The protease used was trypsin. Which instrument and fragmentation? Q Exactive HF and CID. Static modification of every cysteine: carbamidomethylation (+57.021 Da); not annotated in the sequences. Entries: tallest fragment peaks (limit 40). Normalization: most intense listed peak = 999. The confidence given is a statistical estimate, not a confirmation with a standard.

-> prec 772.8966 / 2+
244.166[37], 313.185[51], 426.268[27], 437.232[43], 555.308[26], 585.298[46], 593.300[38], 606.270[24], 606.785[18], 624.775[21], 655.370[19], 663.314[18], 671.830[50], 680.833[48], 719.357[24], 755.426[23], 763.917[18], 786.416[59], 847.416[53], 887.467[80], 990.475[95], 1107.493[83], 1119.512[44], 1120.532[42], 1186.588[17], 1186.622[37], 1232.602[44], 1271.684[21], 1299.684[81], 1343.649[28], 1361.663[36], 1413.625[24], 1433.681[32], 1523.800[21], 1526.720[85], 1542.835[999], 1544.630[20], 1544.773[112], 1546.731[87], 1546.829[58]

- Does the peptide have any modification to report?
  Yep: methylation on E6.

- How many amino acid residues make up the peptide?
  Peptide length = 13 residues.

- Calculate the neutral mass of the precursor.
  1543.779 Da, where the mass equals 2 times (m/z − 1.00728).

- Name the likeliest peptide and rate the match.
  IAQLEE(me)QLDNETK
Reliability: 0.90

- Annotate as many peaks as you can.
  m/z 1544.773: precursor
m/z 990.475: y8
m/z 847.416: y7
m/z 313.185: b3
m/z 671.830: y11-H2O^2+
m/z 680.833: y11^2+
m/z 1232.602: y10
m/z 1119.512: y9
m/z 1343.649: y11-NH3
m/z 426.268: b4
m/z 555.308: b5
m/z 606.270: y5
m/z 719.357: y6

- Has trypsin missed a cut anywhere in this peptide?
  It has none.